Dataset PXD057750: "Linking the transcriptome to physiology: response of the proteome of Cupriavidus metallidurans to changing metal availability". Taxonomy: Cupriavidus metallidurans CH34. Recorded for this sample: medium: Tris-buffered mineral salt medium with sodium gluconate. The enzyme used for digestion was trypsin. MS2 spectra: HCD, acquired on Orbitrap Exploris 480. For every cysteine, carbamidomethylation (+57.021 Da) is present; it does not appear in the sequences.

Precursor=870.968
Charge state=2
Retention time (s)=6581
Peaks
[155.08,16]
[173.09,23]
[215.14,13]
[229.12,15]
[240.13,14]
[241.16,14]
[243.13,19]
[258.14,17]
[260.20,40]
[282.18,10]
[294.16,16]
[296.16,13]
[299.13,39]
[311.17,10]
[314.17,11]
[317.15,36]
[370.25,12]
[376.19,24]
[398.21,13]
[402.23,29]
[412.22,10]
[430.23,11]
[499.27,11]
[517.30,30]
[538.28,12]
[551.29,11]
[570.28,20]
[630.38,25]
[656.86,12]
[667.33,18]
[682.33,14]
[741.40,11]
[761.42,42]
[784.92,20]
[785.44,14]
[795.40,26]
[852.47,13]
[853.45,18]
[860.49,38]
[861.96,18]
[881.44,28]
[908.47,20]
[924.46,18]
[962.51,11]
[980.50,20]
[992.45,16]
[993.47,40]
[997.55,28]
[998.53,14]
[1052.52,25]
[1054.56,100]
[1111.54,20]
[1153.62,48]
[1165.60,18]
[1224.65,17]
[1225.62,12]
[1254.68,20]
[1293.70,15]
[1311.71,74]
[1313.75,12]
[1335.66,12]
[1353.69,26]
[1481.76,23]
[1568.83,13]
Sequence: ATSGLGTVGHVMLEQIK (confidence 99%)
Modifications: none; Theoretical neutral mass: 1739.9240 Da; From protein: Extra-cytoplasmic Solute Receptor (bug, Q1LSG4); Residues: 195-211; Species: Cupriavidus metallidurans; Termini: one end was not made by the enzyme; Order not shown by the fragments: A1-T2, I16-K17
Matched peaks: 155.08 b2-H2O; 173.09 b2; 215.14 int(LE-CO); 240.13 int(SGL-H2O); 243.13 int(LE); 258.14 int(SGL); 260.20 y2; 294.16 int(VGH); 299.13 b4-H2O; 317.15 b4; 370.25 y3-H2O; 402.23 a5; 412.22 b5-H2O; 430.23 b5; 517.30 y4; 570.28 b7-H2O; 630.38 y5; 741.40 y14^2; 761.42 y6; 784.92 y15^2; 853.45 a10; 860.49 y7; 861.96 parent-H2O^2; 881.44 b10; 962.51 b11-H2O; 980.50 b11; 997.55 y8; 1054.56 y9; 1111.54 b12; 1153.62 y10; 1224.65 b13; 1254.68 y11; 1293.70 y12-H2O; 1311.71 y12; 1335.66 b14-H2O; 1353.69 b14; 1481.76 b15; 1568.83 y15